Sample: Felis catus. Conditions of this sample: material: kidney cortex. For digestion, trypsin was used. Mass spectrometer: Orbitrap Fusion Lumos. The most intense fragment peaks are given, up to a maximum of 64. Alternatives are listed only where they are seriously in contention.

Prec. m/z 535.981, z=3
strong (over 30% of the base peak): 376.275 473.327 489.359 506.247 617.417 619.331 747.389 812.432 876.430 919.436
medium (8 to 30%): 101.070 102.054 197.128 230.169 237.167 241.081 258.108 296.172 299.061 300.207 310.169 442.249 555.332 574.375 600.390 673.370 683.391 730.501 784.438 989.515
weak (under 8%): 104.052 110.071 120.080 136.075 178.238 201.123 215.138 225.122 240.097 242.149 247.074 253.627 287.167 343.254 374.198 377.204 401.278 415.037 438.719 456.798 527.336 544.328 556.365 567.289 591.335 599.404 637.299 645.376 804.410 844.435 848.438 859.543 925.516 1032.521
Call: [+229.1629]-M[+15.9949]EIQEIQLK[+229.1629]
Confidence in the match: low
Other possibilities: [+229.1629]-M[+15.9949]ELQEIQLK[+229.1629] (low)
I/L variants: identical fragment masses.
Neutral mass: 1604.921 Da
Labelled peaks (top candidate): {"imm(Q)": 101.070, "imm(E)": 102.054, "imm(M)": 104.052, "whole tag": 230.169, "int. QE-H2O": 240.097, "int. IQ": 242.149, "int. QE": 258.108, "y1+": 376.275, "b1+": 377.204, "b2-CH4SO+": 442.249, "y2+": 489.359, "b2+": 506.247, "b3-CH4SO+": 555.332, "a3+": 591.335, "y3-H2O+": 599.404, "y3-NH3+": 600.390, "y3+": 617.417, "b3+": 619.331, "b4-CH4SO+": 683.391, "y4+": 730.501, "b4+": 747.389, "b5-CH4SO+": 812.432, "a5+": 848.438, "y5+": 859.543, "b5+": 876.430, "b6-CH4SO+": 925.516, "b6+": 989.515}